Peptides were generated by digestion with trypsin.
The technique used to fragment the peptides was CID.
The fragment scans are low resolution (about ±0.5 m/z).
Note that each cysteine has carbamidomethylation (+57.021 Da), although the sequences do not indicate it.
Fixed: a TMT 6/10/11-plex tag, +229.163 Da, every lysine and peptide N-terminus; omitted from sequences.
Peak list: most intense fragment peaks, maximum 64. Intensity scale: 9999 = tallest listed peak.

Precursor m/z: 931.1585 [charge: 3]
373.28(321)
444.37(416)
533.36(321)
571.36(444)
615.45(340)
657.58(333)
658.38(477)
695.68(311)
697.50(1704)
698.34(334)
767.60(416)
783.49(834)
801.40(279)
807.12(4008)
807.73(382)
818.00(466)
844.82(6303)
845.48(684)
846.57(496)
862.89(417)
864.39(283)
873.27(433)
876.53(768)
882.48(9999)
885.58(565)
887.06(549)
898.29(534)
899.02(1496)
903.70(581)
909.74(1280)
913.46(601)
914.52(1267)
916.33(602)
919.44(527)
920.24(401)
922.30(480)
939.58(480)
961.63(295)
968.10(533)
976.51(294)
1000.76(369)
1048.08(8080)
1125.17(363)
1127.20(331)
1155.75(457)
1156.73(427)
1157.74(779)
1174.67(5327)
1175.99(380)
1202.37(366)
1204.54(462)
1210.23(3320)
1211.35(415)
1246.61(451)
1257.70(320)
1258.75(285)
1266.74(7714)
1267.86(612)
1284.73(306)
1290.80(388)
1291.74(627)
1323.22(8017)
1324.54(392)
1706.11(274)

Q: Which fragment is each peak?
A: 373.28 is y3; 444.37 is y4; 697.50 is y7; 914.52 is y9; 1157.74 is y12; 533.36 is b5(2+); 767.60 is b9(2+); 818.00 is b10(2+); 939.58 is b13(2+); 968.10 is b14(2+); 1048.08 is b15(2+); 1125.17 is b17(2+); 1174.67 is b18(2+); 1210.23 is b19(2+); 1266.74 is b20(2+); 1323.22 is b21(2+); 698.34 is y7+i

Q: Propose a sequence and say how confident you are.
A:
* EKFTTPIEETGGEGCPGVALIQ (confidence 99%)

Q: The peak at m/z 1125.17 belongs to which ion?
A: At m/z 1125.17 the ion is b17(2+), which denotes the first 17 residues (EKFTTPIEETGGEGCPG), charge 2+.

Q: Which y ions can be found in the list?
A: y3, y4, y7, y9 and y12.

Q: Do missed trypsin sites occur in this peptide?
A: n = 1; after K2.

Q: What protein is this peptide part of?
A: Tumor necrosis factor receptor superfamily member 12A (Tnfrsf12a, Q9CR75), residues 108 to 129.